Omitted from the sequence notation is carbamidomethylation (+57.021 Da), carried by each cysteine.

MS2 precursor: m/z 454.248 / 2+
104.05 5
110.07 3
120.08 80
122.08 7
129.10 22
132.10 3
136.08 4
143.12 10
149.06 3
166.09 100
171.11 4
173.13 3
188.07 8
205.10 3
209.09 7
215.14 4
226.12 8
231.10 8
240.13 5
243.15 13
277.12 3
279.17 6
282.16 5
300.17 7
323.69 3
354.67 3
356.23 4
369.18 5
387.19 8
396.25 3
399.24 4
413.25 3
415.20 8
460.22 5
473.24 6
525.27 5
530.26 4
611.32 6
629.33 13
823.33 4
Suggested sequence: NKTEVGLF
How sure: 85%
Other possibilities: something else 15%
Modified residues: none; Theoretical neutral mass: 906.4811 Da; Protein match: Putative ATP synthase subunit f, mitochondrial (R53.4, Q22021); Residues: 42-49; Species: Caenorhabditis elegans; Order taken from the database: N1-K2, T3-E4, V5-G6
Peak labels: y1+ (166.09) | F immonium (120.08) | b2+ (243.15) | b6+ (629.33) | internal-GL-CO (143.12) | internal-TE (231.10) | b2-NH3+ (226.12) | internal-TEVG (387.19) | b4+ (473.24) | b6-H2O+ (611.32) | y2+ (279.17) | internal-GL (171.11)

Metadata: Sample species: Caenorhabditis elegans. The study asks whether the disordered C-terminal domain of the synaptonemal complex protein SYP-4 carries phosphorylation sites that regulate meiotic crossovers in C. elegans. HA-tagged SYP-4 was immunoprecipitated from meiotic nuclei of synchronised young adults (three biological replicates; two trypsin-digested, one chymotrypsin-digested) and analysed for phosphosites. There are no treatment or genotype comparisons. Experimental condition: strain: syp-4::ha(ie29); gfp::cosa-1(meIs8); genotype: HA-tagged SYP-4, GFP-tagged COSA-1; material: meiotic nuclei from germline; time: young adult (48 hours after L1); medium: peptone-enriched nematode growth medium with E. coli OP50; treatment: bait: anti-HA antibody (SYP-4::HA); extract: anti-HA immunoprecipitation, in-gel digestion. Digestion: chymotrypsin.